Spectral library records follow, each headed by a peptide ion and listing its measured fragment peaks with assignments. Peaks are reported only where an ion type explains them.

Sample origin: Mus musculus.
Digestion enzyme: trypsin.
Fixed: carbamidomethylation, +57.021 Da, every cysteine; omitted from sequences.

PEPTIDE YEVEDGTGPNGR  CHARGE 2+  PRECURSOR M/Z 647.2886
102.06: 0.057 imm E
136.08: 0.707 imm Y
175.12: 0.174 y1
201.12: 0.151 int. EV-CO
211.11: 0.045 int. EV-H2O
229.12: 0.131 int. EV
232.14: 0.064 y2
265.12: 0.718 a2
293.11: 1.000 b2
344.14: 0.043 int. VED
392.18: 0.098 b3
443.24: 0.116 y4
500.26: 0.286 y5
501.23: 0.077 y10++
583.30: 0.046 y6-H2O
601.30: 0.114 y6
658.33: 0.595 y7
755.35: 0.053 y8-H2O
773.35: 0.503 y8
884.38: 0.106 y9-H2O
902.39: 0.550 y9
983.46: 0.039 y10-H2O
1001.46: 0.657 y10
1130.51: 0.090 y11
ID confidence: 99%

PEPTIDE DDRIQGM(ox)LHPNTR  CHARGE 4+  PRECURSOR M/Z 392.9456
101.07: 0.170 imm Q
110.07: 0.553 imm H
112.09: 0.077 imm R-NH3
158.09: 0.077 y1-NH3
175.12: 0.597 y1
244.13: 0.143 y4++
312.66: 0.174 y5++
387.16: 0.352 b3
390.21: 0.103 y3
439.24: 0.164 y8-CH4SO++
471.23: 0.214 y8++
485.25: 0.079 y12+++
487.26: 1.000 y4
500.24: 0.111 b4
526.75: 0.121 y9-NH3++
624.32: 0.152 y5
737.40: 0.081 y6
ID confidence: 99%

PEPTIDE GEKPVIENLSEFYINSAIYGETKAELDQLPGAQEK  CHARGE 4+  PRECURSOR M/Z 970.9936
120.08: 0.235 imm F
129.10: 0.401 y1-H2O
136.08: 0.270 imm Y
197.13: 0.081 int. PV
228.13: 0.084 int. NL
273.12: 0.075 int. NSA
298.14: 0.303 b3-NH3
315.17: 0.125 b3
354.18: 0.070 int. PGAQ
357.18: 0.075 int. IEN
386.21: 0.086 y3-H2O
442.27: 0.156 int. KAEL
483.22: 0.092 int. PGAQE
532.27: 0.068 y5
624.37: 0.084 b6
629.33: 1.000 y6
742.41: 0.114 y7
857.43: 0.104 y16++
867.45: 0.118 b8
870.46: 0.090 y8
938.97: 0.209 y17++
985.50: 0.105 y9
995.51: 0.130 y18++
1031.03: 0.090 y19++
1031.53: 0.130 y19++ isotope
1074.55: 0.134 y20++
1098.57: 0.102 y10
1131.57: 0.211 y21++
1188.11: 0.115 y22++
1196.61: 0.081 b11
1269.64: 0.072 y23++
1298.66: 0.107 y12
1343.68: 0.141 b12
1506.76: 0.076 b13
ID confidence: 99%

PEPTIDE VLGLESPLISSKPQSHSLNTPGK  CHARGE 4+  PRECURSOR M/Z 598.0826
101.07: 0.114 imm Q
102.06: 0.137 imm E
110.07: 0.200 imm H
129.10: 0.676 y1-H2O
130.09: 0.098 y1-NH3
147.11: 0.145 y1
185.16: 1.000 a2
213.16: 0.318 b2
270.18: 0.128 b3
298.18: 0.113 int. SPL
300.15: 0.135 int. GLE
301.19: 0.325 y3
583.30: 0.120 y11++
626.68: 0.115 y18+++
690.86: 0.071 y13++
716.40: 0.079 y7
725.37: 0.085 y14-H2O++
734.38: 0.450 y14++
790.92: 0.314 y15++
847.47: 0.136 y16++
895.99: 0.350 y17++
939.52: 0.140 y18++
1004.04: 0.076 y19++
1165.60: 0.307 y11
1467.74: 0.065 y14
ID confidence: 99%

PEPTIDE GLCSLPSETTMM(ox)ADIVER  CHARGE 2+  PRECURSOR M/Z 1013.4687
133.04: 0.635 imm C(cam)
143.12: 0.137 a2
171.11: 0.207 b2
175.12: 0.208 y1
304.16: 0.086 y2
331.14: 0.237 b3
343.14: 0.193 int. LCS-H2O
361.15: 0.082 int. LCS
400.16: 0.203 b4-H2O
403.23: 0.134 y3
415.18: 0.061 int. PSET
418.17: 0.262 b4
503.26: 0.297 a5
513.25: 0.115 b5-H2O
516.31: 0.271 y4
531.26: 0.063 b5
631.34: 0.092 y5
702.38: 0.122 y6
748.34: 0.196 y13++
748.84: 0.244 y13++ isotope
785.41: 0.070 y7-CH4SO
849.42: 0.087 y7
980.45: 0.082 y8
1017.50: 0.090 y9-CH4SO
1081.50: 0.109 y9
1118.55: 0.119 y10-CH4SO
1182.56: 0.134 y10
1398.62: 0.076 y12
1431.68: 0.949 y13-CH4SO
1495.68: 0.860 y13
1496.68: 1.000 y13 isotope
ID confidence: 90%
Runners-up: GLCSLPSETTM(ox)MADIVER (10%)